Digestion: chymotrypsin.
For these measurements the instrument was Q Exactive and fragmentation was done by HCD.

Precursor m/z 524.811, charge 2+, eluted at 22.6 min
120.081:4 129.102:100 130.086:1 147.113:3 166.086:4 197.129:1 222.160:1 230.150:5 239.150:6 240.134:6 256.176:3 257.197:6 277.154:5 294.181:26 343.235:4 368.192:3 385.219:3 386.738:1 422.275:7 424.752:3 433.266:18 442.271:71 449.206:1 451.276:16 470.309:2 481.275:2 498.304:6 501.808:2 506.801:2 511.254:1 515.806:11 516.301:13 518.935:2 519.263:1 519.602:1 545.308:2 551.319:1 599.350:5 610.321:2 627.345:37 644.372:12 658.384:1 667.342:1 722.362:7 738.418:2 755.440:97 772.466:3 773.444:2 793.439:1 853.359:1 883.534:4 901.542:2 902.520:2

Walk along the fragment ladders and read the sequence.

At charge 2+, a precursor m/z of 524.811 gives a neutral mass of 1047.607 Da.

y ions: C-terminus first, starting mass water plus a proton (19.018):
y1 166.086: +147.068 = F
y2 294.181: +128.095 = K
y3 422.275: +128.094 = K
y4 551.319: +129.044 = E
y6 793.439: +242.120 = perhaps E + L/I, or K + N, or N + Q (order unknown)
Taking the last y ion from MH+ leaves 255.18 = perhaps R + V (order unknown)

b ions: N-terminus first, starting mass one proton (1.007):
b2 256.176: +255.169 = perhaps R + V (order unknown)
b3 385.219: +129.043 = E
b4 498.304: +113.085 = L/I
b5 627.345: +129.041 = E
b6 755.440: +128.095 = K
b7 883.534: +128.094 = K
Interval from the last b ion to the full peptide (MH+ less H2O): 147.07 = F

The steps fix [255.169 Da]ELEKKF, where a mass stands for residues that they leave open. I and L are not distinguished.

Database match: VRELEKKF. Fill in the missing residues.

The gap of 255.169 is VR, calculated 255.170.
Calculated mass 1047.608 Da; observed 1047.607 Da.

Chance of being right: 99%
Peak labels: 166.086 (y1), 294.181 (y2), 422.275 (y3), 551.319 (y4), 793.439 (y6), 256.176 (b2), 385.219 (b3), 498.304 (b4), 627.345 (b5), 755.440 (b6), 883.534 (b7), 442.271 (b7++), 277.154 (y2-NH3), 239.150 (b2-NH3), 368.192 (b3-NH3), 481.275 (b4-NH3), 610.321 (b5-NH3), 738.418 (b6-NH3), 433.266 (b7-H2O++), 470.309 (a4), 599.350 (a5), 515.806 (precursor-H2O++), 516.301 (precursor-NH3++), 257.197 (internal-KK), 120.081 (Imm-F)